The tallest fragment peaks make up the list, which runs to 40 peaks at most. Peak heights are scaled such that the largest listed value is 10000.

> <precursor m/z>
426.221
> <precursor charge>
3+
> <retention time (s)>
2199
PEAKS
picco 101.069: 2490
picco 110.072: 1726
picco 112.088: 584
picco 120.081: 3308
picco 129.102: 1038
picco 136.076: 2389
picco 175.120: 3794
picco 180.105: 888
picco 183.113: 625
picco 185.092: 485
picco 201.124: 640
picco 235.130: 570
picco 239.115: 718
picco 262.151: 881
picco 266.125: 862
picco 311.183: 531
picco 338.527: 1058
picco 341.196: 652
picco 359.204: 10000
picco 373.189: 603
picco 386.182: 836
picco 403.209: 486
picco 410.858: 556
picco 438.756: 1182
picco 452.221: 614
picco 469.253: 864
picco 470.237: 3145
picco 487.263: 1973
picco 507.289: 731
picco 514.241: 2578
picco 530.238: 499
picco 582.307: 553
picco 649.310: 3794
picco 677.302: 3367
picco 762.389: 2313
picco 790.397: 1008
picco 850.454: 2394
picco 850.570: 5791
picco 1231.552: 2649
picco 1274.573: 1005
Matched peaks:
175.120 y1 +R
262.151 y2 +S
359.204 y3 +P
180.105 y3^2
487.263 y4 +Q
386.182 b3 +FTH
514.241 b4 +Q
677.302 b5 +Y
790.397 b6 +L
341.196 y3-H2O
469.253 y4-H2O
470.237 y4-NH3
235.130 y4-H2O^2
649.310 a5
762.389 a6
185.092 int(PS)
239.115 int(TH)
266.125 int(HQ)
530.238 int(THQY)
110.072 imm H
112.088 imm R-NH3
120.081 imm F
136.076 imm Y
First choice: FTHQYLQPSR
Confidence: 0.99
Modifications: none; Calculated monoisotopic mass: 1275.6360 Da; Intensity explained: 67%; Backbone bonds with an ion: 7 of 9; From protein: Mitofusin-2 (MFN2, O95140); Location: 748-757; Residues the ladder does not order: F1-H3

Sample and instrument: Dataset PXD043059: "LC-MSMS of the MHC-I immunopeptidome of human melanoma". Sampled organism(s): Homo sapiens. Sample details: extract: MHC class I immunoprecipitated peptides. Digestion protocol: none (no protease). Note that the instrument was orbitrap.